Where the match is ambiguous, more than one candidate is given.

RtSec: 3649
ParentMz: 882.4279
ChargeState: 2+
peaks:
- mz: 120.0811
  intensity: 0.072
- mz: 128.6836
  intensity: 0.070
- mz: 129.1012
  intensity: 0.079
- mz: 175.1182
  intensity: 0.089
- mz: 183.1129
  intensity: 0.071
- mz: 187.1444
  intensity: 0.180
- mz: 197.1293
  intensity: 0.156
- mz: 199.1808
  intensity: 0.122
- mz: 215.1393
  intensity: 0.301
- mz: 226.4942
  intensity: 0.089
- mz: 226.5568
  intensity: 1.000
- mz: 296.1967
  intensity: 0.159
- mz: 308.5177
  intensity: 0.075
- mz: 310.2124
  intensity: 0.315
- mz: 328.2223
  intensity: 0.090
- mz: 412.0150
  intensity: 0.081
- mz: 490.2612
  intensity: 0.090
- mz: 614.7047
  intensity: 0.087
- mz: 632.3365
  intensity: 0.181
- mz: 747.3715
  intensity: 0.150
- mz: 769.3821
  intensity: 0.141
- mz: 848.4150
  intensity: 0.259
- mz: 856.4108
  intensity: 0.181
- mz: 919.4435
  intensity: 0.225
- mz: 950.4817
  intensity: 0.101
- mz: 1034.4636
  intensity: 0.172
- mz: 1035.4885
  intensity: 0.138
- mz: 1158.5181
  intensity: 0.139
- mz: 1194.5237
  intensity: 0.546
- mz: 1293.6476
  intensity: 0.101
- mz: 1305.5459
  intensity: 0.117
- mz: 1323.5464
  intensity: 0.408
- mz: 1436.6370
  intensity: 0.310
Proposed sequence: LTILEC[Carbamidomethyl]DATDAASVER
ID confidence: confident
Could also be: none
Formula: C72H122N20O29S
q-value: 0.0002
Protein match: Short-chain dehydrogenase (FOMPIDRAFT_57813, S8F3L7)
Order not shown by the fragments: L1-T2, S13-E15
Annotation:
y1 175.1182
a2 187.1444
b2-H2O 197.1293
b2 215.1393
b3-H2O 310.2124
b3 328.2223
y4 490.2612
y6 632.3365
y7 747.3715
y8 848.4150
y9 919.4435
y10 1034.4636
y11 1194.5237
y12-H2O 1305.5459
y12 1323.5464
y13 1436.6370

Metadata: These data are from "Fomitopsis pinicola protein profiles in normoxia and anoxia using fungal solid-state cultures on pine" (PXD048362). This sample is of Fomitopsis pinicola origin. Protein cleavage by trypsin. MS instrument: Orbitrap Exploris 480.